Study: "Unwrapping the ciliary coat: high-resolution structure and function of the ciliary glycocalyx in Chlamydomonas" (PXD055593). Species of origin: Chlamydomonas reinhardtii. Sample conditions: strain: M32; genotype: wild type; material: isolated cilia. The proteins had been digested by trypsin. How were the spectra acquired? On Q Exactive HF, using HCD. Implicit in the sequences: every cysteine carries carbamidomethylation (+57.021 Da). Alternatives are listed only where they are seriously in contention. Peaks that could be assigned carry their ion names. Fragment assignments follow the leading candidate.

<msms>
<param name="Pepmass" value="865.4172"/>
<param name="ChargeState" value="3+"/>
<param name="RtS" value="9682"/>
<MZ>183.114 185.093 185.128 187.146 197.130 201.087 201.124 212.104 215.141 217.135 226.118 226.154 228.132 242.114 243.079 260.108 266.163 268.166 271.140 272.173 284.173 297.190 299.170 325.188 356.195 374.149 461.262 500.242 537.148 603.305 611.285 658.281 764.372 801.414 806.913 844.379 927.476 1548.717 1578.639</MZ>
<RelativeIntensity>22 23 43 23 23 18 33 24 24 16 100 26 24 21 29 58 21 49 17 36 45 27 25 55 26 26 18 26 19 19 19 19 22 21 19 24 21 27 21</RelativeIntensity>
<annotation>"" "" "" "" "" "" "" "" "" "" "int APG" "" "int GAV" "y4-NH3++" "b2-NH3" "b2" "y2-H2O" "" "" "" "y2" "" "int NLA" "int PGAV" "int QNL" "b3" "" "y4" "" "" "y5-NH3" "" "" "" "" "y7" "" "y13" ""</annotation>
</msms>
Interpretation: MQNLAPGAVYTLDEFVSEQSEHK selected as M+1 90%
Modified residues: none
Calculated monoisotopic mass: 2592.2166 Da
Explained intensity: 48%
Cleavages seen: 6 of 22
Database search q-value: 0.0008
Protein's organism: Chlamydomonas reinhardtii
Precursor neutral mass: 2593.230 Da (M+1 peak)